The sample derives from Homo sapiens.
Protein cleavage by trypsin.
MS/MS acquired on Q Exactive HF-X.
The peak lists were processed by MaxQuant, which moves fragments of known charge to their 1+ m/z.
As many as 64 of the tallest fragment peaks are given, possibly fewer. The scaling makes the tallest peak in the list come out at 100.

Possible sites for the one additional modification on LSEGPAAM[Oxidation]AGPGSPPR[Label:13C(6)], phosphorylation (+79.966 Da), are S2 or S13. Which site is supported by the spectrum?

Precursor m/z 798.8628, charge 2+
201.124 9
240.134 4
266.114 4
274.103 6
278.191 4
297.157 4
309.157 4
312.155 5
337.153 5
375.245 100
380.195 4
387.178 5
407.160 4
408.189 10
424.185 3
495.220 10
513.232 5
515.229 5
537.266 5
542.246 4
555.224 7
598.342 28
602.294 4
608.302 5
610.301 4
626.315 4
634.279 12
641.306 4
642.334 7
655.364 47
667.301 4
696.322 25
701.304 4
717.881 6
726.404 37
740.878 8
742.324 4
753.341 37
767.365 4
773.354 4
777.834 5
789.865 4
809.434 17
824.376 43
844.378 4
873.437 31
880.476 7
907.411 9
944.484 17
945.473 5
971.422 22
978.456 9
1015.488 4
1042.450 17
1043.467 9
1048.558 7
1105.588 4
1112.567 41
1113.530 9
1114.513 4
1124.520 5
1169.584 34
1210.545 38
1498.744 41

The modification is located at S13, i.e. LSEGPAAM[Oxidation]AGPGS[Phospho]PPR[Label:13C(6)]. A fit to y7 at 753.341, y8 at 824.376 and y12 at 1210.545 is obtained with S13 and not with S2.

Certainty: very high, 99%
Peak assignments:
278.19	y2
375.25	y3
542.25	y4
696.32	y6
753.34	y7
824.38	y8
971.42	y9
1042.45	y10
1210.55	y12
634.28	y13 2+
742.32	y15 2+
201.12	b2
626.32	b7
773.35	b8
844.38	b9
598.34	y6-H3PO4
655.36	y7-H3PO4
726.40	y8-H3PO4
873.44	y9-H3PO4
907.41	y9-CH4SO
944.48	y10-H3PO4
978.46	y10-CH4SO
1112.57	y12-H3PO4
1169.58	y13-H3PO4
312.16	b3-H2O
537.27	b6-H2O
608.30	b7-H2O
1124.52	b13-H3PO4
789.87	p-H2O 2+
240.13	internal PAA
274.10	internal SEG
297.16	internal GPAA
515.23	internal PAAM[Oxidation]AG